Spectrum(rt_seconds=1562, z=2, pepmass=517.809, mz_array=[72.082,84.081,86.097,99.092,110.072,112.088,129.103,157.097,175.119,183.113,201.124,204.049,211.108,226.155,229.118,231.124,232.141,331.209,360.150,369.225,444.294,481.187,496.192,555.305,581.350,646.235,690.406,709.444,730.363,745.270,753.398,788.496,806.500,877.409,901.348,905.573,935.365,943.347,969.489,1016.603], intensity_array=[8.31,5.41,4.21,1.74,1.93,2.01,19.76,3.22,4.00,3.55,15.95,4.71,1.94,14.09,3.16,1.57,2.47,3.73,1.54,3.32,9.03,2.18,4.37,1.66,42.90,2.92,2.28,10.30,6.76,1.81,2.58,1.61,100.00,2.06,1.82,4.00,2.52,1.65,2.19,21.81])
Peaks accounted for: V immonium (72.082) | K-NH3 immonium (84.081) | L/I immonium (86.097) | H immonium (110.072) | R-NH3 immonium (112.088) | int VG-CO (129.103) | int VG (157.097) | y1+ (175.119) | a2+ (201.124) | b2-H2O+ (211.108) | int PK (226.155) | b2+ (229.118) | y2+ (232.141) | y3+ (331.209) | y4+ (444.294) | y5+ (581.350) | y6+ (709.444) | y7+ (806.500) | y8+ (905.573)
Assignment: EVPKHLVGR, 0.99
Calculated mass: 1033.6033 Da | Share of listed intensity explained: 77% | Species: Homo sapiens | Neutral mass: 1033.603 Da

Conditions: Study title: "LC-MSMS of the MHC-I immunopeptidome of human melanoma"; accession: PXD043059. Organism of origin: Homo sapiens. Sample details: extract: MHC class I immunoprecipitated peptides. No protease was added before measurement. MS/MS acquired on orbitrap.